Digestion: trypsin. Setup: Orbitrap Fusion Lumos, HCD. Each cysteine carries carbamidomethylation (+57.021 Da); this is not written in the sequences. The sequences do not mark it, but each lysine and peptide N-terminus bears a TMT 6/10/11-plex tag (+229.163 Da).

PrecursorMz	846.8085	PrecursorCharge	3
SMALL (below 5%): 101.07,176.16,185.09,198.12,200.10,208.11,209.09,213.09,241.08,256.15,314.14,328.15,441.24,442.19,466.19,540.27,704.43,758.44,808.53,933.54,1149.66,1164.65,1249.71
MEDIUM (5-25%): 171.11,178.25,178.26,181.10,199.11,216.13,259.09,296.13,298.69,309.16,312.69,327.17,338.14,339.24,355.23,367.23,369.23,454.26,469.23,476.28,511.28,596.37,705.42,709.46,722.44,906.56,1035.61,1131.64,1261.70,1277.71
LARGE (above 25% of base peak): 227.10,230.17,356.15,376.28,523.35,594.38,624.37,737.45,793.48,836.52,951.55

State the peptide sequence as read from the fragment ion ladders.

Since the precursor at m/z 846.8085 has charge 3+, its neutral mass is 2537.404 Da.

y-ion ladder, read starting at the C-terminus, from H2O plus a proton (19.018):
y1 376.28: +357.26 = K(+229.16)
y2 523.35: +147.07 = F
y3 594.38: +71.03 = A
y4 722.44: +128.06 = Q
y5 793.48: +71.04 = A
y6 906.56: +113.08 = L/I
y7 1035.61: +129.05 = E
y8 1164.65: +129.04 = E
y9 1261.70: +97.05 = P
Subtracting the last y ion from MH+: 1276.71 = a gap of unknown composition

b ladder from the N-terminus, baseline proton = 1.007:
b1 367.23: +366.22 = H with the terminal +229.16
b2 454.26: +87.03 = S
b3 511.28: +57.02 = G
b4 624.37: +113.09 = L/I
b5 737.45: +113.08 = L/I
b6 836.52: +99.07 = V
b7 951.55: +115.03 = D
b9 1149.66: +198.11 = a mass that would fit P + T
b10 1277.71: +128.05 = Q

Together the steps give HSGLLVD[gap 198.11]QPEELAQAFK, with each open stretch written as its mass. Read L as L or I.

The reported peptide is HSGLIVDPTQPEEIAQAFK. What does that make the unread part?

PT weighs 198.100, for the gap of 198.11.
Total: 2537.390 Da calculated, 2537.404 Da from the precursor.

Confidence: almost certain, 99%
Fragment annotation: [(951.55, "b7"), (624.37, "b4"), (737.45, "b5"), (356.15, "PEE internal"), (523.35, "y2"), (793.48, "y5"), (594.38, "y3"), (376.28, "y1"), (836.52, "b6"), (230.17, "tag ion"), (227.10, "PE internal"), (722.44, "y4"), (1261.70, "y9"), (511.28, "b3"), (199.11, "PT internal"), (596.37, "a4"), (367.23, "b1"), (705.42, "y4-NH3"), (906.56, "y6"), (709.46, "a5"), (476.28, "b7++"), (327.17, "PTQ internal"), (181.10, "PT-H2O internal"), (1035.61, "y7"), (454.26, "b2"), (1277.71, "b10"), (259.09, "EE internal"), (469.23, "PEEI internal"), (296.13, "DPT-H2O internal"), (1131.64, "b9-H2O"), (312.69, "b4++"), (171.11, "GL internal"), (369.23, "b5++"), (309.16, "PTQ-H2O internal"), (339.24, "a1"), (338.14, "PEE-H2O internal"), (1249.71, "a10"), (101.07, "imm(Q)"), (241.08, "EE-H2O internal"), (540.27, "PEEIA internal"), (200.10, "AQ internal"), (209.09, "PE-H2O internal"), (1149.66, "b9"), (704.43, "y4-H2O"), (933.54, "b7-H2O"), (314.14, "DPT internal"), (213.09, "DP internal"), (256.15, "b3++"), (442.19, "DPTQ internal"), (185.09, "DP-CO internal"), (808.53, "a6"), (1164.65, "y8")]